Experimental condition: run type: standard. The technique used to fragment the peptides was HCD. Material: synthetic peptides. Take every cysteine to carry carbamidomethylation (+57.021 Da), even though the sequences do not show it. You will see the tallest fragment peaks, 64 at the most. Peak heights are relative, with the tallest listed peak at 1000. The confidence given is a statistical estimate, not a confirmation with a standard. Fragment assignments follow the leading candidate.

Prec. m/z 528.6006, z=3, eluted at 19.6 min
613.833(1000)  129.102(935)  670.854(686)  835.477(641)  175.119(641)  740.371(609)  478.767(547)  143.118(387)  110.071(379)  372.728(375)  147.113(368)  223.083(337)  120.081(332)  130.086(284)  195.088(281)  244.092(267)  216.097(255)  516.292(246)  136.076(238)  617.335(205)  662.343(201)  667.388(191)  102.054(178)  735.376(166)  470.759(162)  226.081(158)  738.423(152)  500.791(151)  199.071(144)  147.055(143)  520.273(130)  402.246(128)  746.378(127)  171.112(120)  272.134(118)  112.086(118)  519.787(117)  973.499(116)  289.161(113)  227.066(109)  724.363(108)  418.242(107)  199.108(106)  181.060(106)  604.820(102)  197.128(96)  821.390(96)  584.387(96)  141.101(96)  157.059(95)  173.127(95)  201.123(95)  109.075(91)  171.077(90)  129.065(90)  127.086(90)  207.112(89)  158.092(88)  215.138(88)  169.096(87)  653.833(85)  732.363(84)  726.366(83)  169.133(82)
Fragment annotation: y1 at 175.119; y2 at 289.161; y3 at 402.246; y4 at 516.292; y5 at 617.335; y6 at 746.378; y8 at 973.499; y10^2 at 613.833; y11^2 at 670.854; y12^2 at 735.376; b2 at 244.092; y1-17 at 158.092; y2-17 at 272.134; y11-17^2 at 662.343; y12-18^2 at 726.366; b2-18 at 226.081; b2-17 at 227.066; b7-17 at 821.390; a2 at 216.097; imm. E at 102.054; imm. R-17 at 112.086
Candidate: NENPRLNETNLNR - confident, 99%
PTMs: none
Monoisotopic mass: 1582.7812 Da
Bond coverage: 10 of 12
Observed mass: 1582.780 Da
Residues whose order the peaks leave open: P4-R5, L6-N7